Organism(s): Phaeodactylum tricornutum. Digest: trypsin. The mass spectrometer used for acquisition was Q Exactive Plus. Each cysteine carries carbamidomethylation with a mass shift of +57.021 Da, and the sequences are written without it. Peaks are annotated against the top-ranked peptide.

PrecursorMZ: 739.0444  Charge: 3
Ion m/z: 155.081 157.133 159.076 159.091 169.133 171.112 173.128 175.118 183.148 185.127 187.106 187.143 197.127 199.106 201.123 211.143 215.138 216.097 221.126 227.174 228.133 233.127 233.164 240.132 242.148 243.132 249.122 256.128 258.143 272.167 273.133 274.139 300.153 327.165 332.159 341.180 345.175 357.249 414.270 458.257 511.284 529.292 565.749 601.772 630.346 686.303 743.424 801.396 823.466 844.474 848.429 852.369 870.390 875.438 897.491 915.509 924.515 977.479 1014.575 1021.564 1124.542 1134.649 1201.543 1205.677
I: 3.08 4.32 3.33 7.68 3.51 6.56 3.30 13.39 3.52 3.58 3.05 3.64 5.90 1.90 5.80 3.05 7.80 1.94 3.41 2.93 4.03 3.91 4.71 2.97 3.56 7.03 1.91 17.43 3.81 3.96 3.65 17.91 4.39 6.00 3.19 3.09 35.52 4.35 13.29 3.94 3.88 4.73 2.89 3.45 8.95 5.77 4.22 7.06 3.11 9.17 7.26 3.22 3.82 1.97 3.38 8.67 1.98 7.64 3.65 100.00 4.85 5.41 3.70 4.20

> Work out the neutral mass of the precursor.
Evaluating 3 × (m/z − 1.00728) gives 2214.111 Da.

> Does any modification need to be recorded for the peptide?
No modification to report.

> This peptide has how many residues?
Peptide length = 20 residues.

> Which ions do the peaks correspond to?
357.249 = y3 +PLK; 414.270 = y4 +G; 529.292 = y5 +D; 630.346 = y6 +T; 743.424 = y7 +I; 844.474 = y8 +T; 915.509 = y9 +A; 458.257 = y9++; 1014.575 = y10 +V; 686.303 = b5; 870.390 = b7 +PS; 565.749 = b9++ +PY; 1201.543 = b10 +A; 511.284 = y5-H2O; 897.491 = y9-H2O; 852.369 = b7-H2O; 273.133 = a2; 242.148 = internal-AVA; 332.159 = internal-PYA; 159.091 = Imm-W

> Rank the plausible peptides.
NWFHTPSPYAVATITDGPLK, probability 0.99

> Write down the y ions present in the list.
y3, y4, y5, y6, y7, y8, y9 and y10.

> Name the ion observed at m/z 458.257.
mz=458.257; ion=y9++; description=the last 9 residues (ATITDGPLK), charge 2+